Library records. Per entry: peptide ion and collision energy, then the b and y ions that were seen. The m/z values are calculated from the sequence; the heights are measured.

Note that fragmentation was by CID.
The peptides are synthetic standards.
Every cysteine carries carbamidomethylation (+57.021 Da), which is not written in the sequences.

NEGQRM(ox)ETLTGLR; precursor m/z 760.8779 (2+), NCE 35
244.0928  9 b2; 288.2030  7 y2; 301.1143  5 b3; 345.2245  9 y3; 395.2269  19 y7++; 429.1729  14 b4; 431.1796  5 b7++; 446.2722  12 y4;
481.7035  6 b8++; 538.2455  2 b9++; 559.3562  13 y5; 585.2739  20 b5; 610.8244  9 y10++; 617.2800  16 b11++; 639.3351  100 y11++; 660.4039  42 y6;
703.8564  18 y12++; 732.3093  30 b6; 789.4465  10 y7; 861.3519  14 b7; 936.4819  10 y8; 962.3996  6 b8; 1075.4836  7 b9; 1092.5830  1 y9;
1176.5314  5 b10; 1233.5529  4 b11; 1277.6631  1 y11; 1346.6368  22 b12

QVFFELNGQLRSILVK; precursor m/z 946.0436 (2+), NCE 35
359.2653  18 y3; 375.2027  10 b3; 472.3493  9 y4; 507.3269  6 y9++; 522.2711  11 b4; 559.3813  15 y5; 564.3484  4 y10++; 651.3137  13 b5;
685.4117  14 y12++; 710.3726  28 b12++; 715.4825  34 y6; 758.9459  34 y13++; 764.3978  14 b6; 766.9146  14 b13++; 823.4567  51 b14++; 828.5665  36 y7;
832.4802  100 y14++; 872.9908  52 b15++; 878.4407  17 b7; 882.0143  100 y15++; 935.4622  12 b8; 956.6251  6 y8; 1013.6466  34 y9; 1063.5208  8 b9;
1127.6896  37 y10; 1176.6047  4 b10; 1240.7736  30 y11; 1332.7059  14 b11; 1369.8162  15 y12; 1419.7379  12 b12; 1516.8846  26 y13; 1532.8220  19 b13;
1645.9060  22 b14; 1663.9530  8 y14; 1744.9745  19 b15; 1763.0214  5 y15

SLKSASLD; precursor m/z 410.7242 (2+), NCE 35
134.0448  21 y1; 201.1234  30 b2; 244.1474  1 b5++; 247.1288  10 y2; 287.6634  1 b6++; 310.6661  1 y6++; 329.2183  4 b3; 334.1609  6 y3;
344.2054  11 b7++; 367.2082  1 y7++; 405.1980  1 y4; 416.2504  1 b4; 487.2875  17 b5; 492.2300  7 y5; 574.3195  22 b6; 620.3250  100 y6;
687.4036  77 b7; 733.4091  1 y7

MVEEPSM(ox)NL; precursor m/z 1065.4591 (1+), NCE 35
360.1588  1 b3; 393.1802  2 y3; 480.2122  4 y4; 489.2014  1 b4; 577.2650  100 y5; 586.2542  1 b5; 673.2861  5 b6; 706.3076  14 y6;
820.3215  13 b7; 835.3502  8 y7; 934.3645  15 b8; 934.4186  15 y8

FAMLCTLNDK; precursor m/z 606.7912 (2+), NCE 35
219.1128  21 b2; 262.1397  5 y2; 350.1533  31 b3; 376.1827  23 y3; 432.2182  2 y7++; 463.2374  20 b4; 489.2667  12 y4; 497.7384  53 y8++;
533.2570  4 y9++; 590.3144  28 y5; 623.2680  9 b5; 724.3157  5 b6; 750.3451  100 y6; 837.3997  14 b7; 863.4291  71 y7; 951.4427  5 b8;
994.4696  69 y8; 1065.5067  6 y9; 1066.4696  7 b9

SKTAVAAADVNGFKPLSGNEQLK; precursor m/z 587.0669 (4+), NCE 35
216.1343  1 b2; 244.1474  1 b5++; 259.1526  1 y4++; 260.1969  1 y2; 315.1845  2 b7++; 316.1741  1 y5++; 317.1819  1 b3; 344.6848  1 y6++;
350.7030  2 b8++; 388.2009  2 y7++; 388.2191  2 b4; 388.2554  2 y3; 408.2165  5 b9++; 420.9031  1 y11+++; 444.7429  1 y8++; 454.2455  1 b14+++;
457.7507  6 b10++; 477.9245  5 y13+++; 486.5964  1 b15+++; 487.2875  4 b5; 493.2693  5 y9++; 510.9473  6 y14+++; 514.7722  3 b11++; 517.2980  1 y4;
524.2911  2 b16+++; 543.2829  5 b12++; 549.2897  3 y15+++; 553.3018  3 b17+++; 557.3168  2 y10++; 558.3246  4 b6; 572.3090  3 b18+++; 572.9687  100 y16+++;
596.6477  1 y17+++; 610.3232  1 b19+++; 616.8171  1 b13++; 629.3617  4 b7; 630.8510  5 y11++; 631.3409  5 y5; 653.3375  1 b20+++; 653.3495  1 y19+++;
659.3617  20 y12++; 677.0286  1 y20+++; 680.8646  3 b14++; 688.3624  2 y6; 700.3988  5 b8; 710.7112  2 y21+++; 716.3832  52 y13++; 729.3910  1 b15++;
753.4095  1 y22+++; 765.9174  7 y14++; 775.3945  4 y7; 785.9330  1 b16++; 815.4258  14 b9; 823.4308  7 y15++; 829.4490  1 b17++; 858.9494  2 y16++;
888.4785  1 y8; 894.4680  1 y17++; 914.4942  2 b10; 979.5025  1 b20++; 979.5208  1 y19++; 985.5313  1 y9; 1015.0393  1 y20++; 1028.5371  1 b11;
1043.5319  1 b21++; 1085.5586  1 b12; 1113.6262  1 y10; 1129.6106  1 y22++; 1232.6270  1 b13

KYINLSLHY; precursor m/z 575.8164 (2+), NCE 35
182.0812  1 y1; 292.1656  5 b2; 319.1401  21 y2; 360.2080  1 b6++; 405.2496  5 b3; 430.2372  1 y7++; 432.2242  4 y3; 485.2794  100 b8++;
511.7689  1 y8++; 519.2562  20 y4; 519.2925  20 b4; 632.3402  17 y5; 632.3766  17 b5; 719.4086  4 b6; 746.3832  22 y6; 832.4927  42 b7;
859.4672  34 y7; 969.5516  6 b8; 1022.5306  49 y8

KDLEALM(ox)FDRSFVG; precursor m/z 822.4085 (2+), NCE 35
244.1292  2 b2; 322.1761  1 y3; 357.2133  2 b3; 409.2082  1 y4; 409.2098  1 b7++; 414.2060  1 y7++; 486.2558  5 b4; 540.2575  1 b9++;
544.2657  1 y9++; 557.2930  5 b5; 565.3093  21 y5; 618.3081  6 b10++; 644.3055  2 y11++; 661.8241  5 b11++; 670.3770  12 b6; 680.3362  8 y6;
735.3583  34 b12++; 758.3610  2 y13++; 784.8925  100 b13++; 817.4124  1 b7; 827.4046  7 y7; 964.4808  2 b8; 974.4400  14 y8; 1079.5078  13 b9;
1087.5240  11 y9; 1158.5612  13 y10; 1235.6089  2 b10; 1287.6038  4 y11; 1322.6409  1 b11; 1400.6879  6 y12; 1469.7094  1 b12; 1515.7148  7 y13

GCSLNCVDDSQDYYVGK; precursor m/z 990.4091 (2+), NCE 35
303.2027  14 y3; 305.0914  2 b3; 418.1755  3 b4; 466.2660  39 y4; 480.2271  1 y8++; 532.2184  7 b5; 595.2540  2 y10++; 629.3293  28 y5;
692.2491  8 b6; 724.8035  3 y12++; 744.3563  24 y6; 781.8250  4 y13++; 791.3174  12 b7; 838.3671  9 y14++; 872.4149  17 y7; 881.8831  29 y15++;
906.3444  23 b8; 959.4469  44 y8; 961.8984  5 y16++; 1021.3713  17 b9; 1074.4739  36 y9; 1108.4034  5 b10; 1189.5007  100 y10; 1236.4619  7 b11;
1288.5692  38 y11; 1351.4889  19 b12; 1448.5999  35 y12; 1514.5522  23 b13; 1562.6428  40 y13; 1675.7268  3 y14; 1677.6156  14 b14; 1762.7589  2 y15;
1776.6840  31 b15; 1833.7054  3 b16

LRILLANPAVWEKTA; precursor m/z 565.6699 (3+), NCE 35
191.1026  6 y2; 192.1419  1 b3++; 270.1924  1 b2; 305.2260  1 b5++; 317.6634  6 y5++; 319.1976  5 y3; 340.7445  3 b6++; 367.1976  12 y6++;
383.2765  4 b3; 397.7660  11 b7++; 446.2924  24 b8++; 448.2402  14 y4; 451.2425  35 y8++; 481.8109  88 b9++; 496.3606  13 b4; 508.2640  5 y9++;
531.3452  86 b10++; 543.7825  5 y10++; 600.3246  2 y11++; 609.4446  3 b5; 624.3848  14 b11++; 634.3195  77 y5; 656.8666  3 y12++; 680.4818  7 b6;
688.9061  11 b12++; 713.4086  1 y13++; 733.3879  49 y6; 752.9536  70 b13++; 791.4592  3 y14++; 794.5247  39 b7; 803.4774  100 b14++; 804.4250  18 y7;
891.5775  1 b8; 901.4778  7 y8; 962.6146  11 b9; 1015.5208  1 y9; 1061.6830  5 b10; 1086.5579  1 y10; 1247.7623  1 b11; 1376.8049  1 b12

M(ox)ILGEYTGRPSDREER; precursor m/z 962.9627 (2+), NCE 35
304.1616  11 y2; 374.2108  4 b3; 431.2323  2 b4; 433.2041  14 y3; 519.2579  1 b9++; 551.2734  3 y9++; 560.2748  4 b5; 589.3052  85 y4;
601.7972  3 y10++; 611.3002  3 b11++; 683.3289  31 y11++; 704.3322  5 y5; 723.3382  4 b6; 746.8643  14 b13++; 747.8502  7 y12++; 776.3610  7 y13++;
791.3642  20 y6; 824.3859  9 b7; 832.9030  8 y14++; 888.4170  36 y7; 889.4450  12 y15++; 1037.5084  16 b9; 1044.5181  1 y8; 1101.5396  4 y9;
1134.5612  2 b10; 1202.5873  1 y10; 1221.5933  1 b11; 1336.6201  100 b12; 1365.6505  4 y11; 1492.7213  18 b13; 1621.7639  12 b14; 1664.7987  1 y14;
1750.8065  28 b15